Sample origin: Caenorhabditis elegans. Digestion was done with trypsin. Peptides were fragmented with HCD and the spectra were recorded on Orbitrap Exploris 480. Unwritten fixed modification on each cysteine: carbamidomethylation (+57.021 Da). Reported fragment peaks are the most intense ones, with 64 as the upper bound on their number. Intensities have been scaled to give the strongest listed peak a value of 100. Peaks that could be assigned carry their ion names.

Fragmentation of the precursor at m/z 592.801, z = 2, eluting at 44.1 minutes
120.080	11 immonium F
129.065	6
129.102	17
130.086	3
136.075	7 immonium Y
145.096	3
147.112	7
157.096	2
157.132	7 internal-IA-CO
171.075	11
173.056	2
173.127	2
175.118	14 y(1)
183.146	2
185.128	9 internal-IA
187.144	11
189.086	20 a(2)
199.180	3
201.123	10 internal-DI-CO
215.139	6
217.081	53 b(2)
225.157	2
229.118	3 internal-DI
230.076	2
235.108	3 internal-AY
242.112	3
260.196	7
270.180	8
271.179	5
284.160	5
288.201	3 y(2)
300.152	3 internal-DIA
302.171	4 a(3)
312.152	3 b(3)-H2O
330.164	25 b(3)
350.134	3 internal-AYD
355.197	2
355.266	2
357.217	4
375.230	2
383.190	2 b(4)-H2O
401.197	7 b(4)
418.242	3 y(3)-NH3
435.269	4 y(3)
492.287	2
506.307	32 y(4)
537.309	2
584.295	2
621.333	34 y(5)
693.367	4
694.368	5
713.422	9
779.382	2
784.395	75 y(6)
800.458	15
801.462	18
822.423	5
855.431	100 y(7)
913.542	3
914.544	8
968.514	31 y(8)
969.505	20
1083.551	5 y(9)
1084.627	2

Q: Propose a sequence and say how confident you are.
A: TDIAYDAFIR, 0.99

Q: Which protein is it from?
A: Translation initiation factor eIF2B subunit epsilon (eif-2bepsilon, Q18994), residues 335 to 344.

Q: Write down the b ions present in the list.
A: b2, b3 and b4.

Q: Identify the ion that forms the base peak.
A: The signal at m/z 855.431 is annotated y(7): the last 7 residues (AYDAFIR), charge 1+.